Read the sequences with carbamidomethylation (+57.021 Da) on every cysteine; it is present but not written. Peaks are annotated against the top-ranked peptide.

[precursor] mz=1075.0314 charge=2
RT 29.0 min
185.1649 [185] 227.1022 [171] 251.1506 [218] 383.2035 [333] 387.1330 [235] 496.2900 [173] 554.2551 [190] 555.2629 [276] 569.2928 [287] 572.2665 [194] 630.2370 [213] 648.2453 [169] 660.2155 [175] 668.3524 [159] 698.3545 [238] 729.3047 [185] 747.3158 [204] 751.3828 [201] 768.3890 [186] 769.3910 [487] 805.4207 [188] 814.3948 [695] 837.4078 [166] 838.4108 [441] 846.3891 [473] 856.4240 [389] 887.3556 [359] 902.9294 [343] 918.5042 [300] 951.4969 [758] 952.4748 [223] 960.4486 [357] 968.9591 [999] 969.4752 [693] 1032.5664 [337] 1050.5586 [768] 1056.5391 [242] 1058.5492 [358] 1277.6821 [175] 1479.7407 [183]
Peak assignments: 383.20 y3 +HIN, 496.29 y4 +I, 1050.56 y9, 1277.68 y11 +NL, 1479.74 y13 +SD, 968.96 y17^2+, 952.47 b17^2+, 837.41 y7-17, 1032.57 y9-18, 960.45 y17-17^2+, 185.16 a2, 387.13 internal PEC
Putative peptide: VLPECASDNLPVDKDIHIN, 0.90
Modifications: only the fixed ones
Elemental formula: C92H149N25O32S
Protein: 6-phosphogluconate dehydrogenase, decarboxylating 1 (GND1, P38720)
Position in protein: 456-474
Neutral mass: 2148.048 Da

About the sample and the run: Sample source (organism): Saccharomyces cerevisiae. Conditions of this sample: material: affinity-purified protein complexes from cell lysate; medium: YPD rich medium; time: grown to OD600 1.0; extract: anti-FLAG or IgG bead affinity purification, on-bead trypsin digest. For digestion, trypsin was used. Data were collected with HCD fragmentation on Q Exactive HF.